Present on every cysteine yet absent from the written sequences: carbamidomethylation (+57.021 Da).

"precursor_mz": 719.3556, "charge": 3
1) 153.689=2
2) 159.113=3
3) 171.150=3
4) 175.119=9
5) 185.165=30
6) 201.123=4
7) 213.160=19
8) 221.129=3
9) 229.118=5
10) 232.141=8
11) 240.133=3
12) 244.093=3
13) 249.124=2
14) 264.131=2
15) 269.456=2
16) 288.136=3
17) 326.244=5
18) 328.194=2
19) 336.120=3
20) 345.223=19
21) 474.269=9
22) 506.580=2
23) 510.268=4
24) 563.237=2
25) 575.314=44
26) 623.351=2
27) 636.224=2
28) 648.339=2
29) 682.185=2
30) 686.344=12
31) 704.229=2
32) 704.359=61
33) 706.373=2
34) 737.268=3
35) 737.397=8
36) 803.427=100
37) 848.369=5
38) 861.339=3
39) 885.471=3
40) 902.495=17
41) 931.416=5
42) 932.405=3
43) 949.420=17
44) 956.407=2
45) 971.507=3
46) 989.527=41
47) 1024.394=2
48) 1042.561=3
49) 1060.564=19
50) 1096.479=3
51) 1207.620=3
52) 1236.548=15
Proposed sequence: LVYGDGAGDTFASVVETEIGR (99%)
Elemental formula: C94H146N24O34 | Calculated mass: 2155.0433 Da | Error: +0.8 ppm | Share of listed intensity explained: 85% | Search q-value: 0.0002 | Observed mass: 2155.045 Da | Residues whose order the peaks leave open: L1-V2, Y3-T10
Identified fragments:
- y1, 175.12
- a2, 185.17
- internal VE-CO, 201.12
- b2, 213.16
- internal TF-CO, 221.13
- internal VE, 229.12
- y2, 232.14
- internal DGA, 244.09
- internal TF, 249.12
- y3-NH3, 328.19
- internal YGD, 336.12
- y3, 345.22
- y4, 474.27
- y5, 575.31
- y6-H2O, 686.34
- y6, 704.36
- y7, 803.43
- y8-NH3, 885.47
- y8, 902.50
- b10-H2O, 931.42
- b10, 949.42
- y9, 989.53
- y10-H2O, 1042.56
- y10, 1060.56
- b13-H2O, 1236.55

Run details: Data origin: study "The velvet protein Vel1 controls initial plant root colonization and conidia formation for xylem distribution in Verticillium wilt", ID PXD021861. The sample analysed here came from Verticillium dahliae JR2. Sample conditions: strain: JR2; material: mycelium; medium: potato dextrose medium; time: 72 h growth; extract: GFP-Trap affinity pull-down. Digestion was done with trypsin. Acquisition instrument: Q Exactive HF. Multiply charged fragments may be listed at their singly charged m/z, since the data were charge-deconvoluted.